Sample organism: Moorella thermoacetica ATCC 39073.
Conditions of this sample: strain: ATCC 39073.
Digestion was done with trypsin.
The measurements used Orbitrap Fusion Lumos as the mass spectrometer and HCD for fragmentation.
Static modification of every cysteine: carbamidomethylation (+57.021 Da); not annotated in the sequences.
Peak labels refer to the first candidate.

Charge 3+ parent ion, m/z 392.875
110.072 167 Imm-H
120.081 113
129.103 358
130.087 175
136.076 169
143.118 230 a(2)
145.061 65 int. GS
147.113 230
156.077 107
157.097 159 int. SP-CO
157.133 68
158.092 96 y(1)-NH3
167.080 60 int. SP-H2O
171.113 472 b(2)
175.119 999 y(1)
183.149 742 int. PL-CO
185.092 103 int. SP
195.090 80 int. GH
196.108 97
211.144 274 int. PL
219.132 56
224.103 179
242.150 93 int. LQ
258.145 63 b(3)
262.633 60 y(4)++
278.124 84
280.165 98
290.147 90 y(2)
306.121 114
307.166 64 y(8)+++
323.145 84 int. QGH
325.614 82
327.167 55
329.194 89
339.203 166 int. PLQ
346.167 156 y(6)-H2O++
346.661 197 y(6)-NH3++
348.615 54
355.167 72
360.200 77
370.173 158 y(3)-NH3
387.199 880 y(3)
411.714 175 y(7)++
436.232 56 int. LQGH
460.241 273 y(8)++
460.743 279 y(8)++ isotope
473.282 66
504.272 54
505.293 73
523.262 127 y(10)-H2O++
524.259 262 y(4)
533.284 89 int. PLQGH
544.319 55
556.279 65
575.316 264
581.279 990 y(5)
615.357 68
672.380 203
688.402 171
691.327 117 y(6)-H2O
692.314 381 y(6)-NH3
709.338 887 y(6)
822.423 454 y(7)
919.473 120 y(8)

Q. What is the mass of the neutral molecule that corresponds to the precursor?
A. It comes to 1175.603 Da, via (m/z − 1.00728) × 3.

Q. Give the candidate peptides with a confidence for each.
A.
  LGSPLQGHPDR | 0.99